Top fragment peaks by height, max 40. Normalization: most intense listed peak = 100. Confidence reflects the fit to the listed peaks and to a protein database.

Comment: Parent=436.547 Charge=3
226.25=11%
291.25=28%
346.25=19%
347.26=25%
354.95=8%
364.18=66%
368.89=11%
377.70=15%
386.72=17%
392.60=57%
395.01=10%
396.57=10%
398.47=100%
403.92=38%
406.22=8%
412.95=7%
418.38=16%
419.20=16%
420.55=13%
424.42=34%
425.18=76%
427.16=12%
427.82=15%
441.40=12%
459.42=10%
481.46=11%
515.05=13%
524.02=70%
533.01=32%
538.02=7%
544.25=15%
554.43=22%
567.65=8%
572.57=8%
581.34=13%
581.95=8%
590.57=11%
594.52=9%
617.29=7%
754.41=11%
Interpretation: DKEEDHIFFK, probability 0.99
Bonds covered: 7 of 9; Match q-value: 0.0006; Protein match: Nucleoporin NUP84 (NUP84, P52891); Species: Saccharomyces cerevisiae; Precursor neutral mass: 1306.619 Da
Interpreted peaks: 398.47: y9(3+); 425.18: b7-H2O(2+); 403.92: y6(2+); 533.01: y8(2+); 554.43: y4; 346.25: y5(2+); 377.70: b6(2+); 581.34: b9(2+); 441.40: y3; 368.89: b6-H2O(2+); 754.41: b6; 617.29: b5

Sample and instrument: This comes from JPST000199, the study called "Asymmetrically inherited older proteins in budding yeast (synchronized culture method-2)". The biological material was derived from Saccharomyces cerevisiae. Proteins were proteolysed with trypsin. MS/MS acquired on LTQ Orbitrap. Fragment m/z values are accurate only to about 0.5.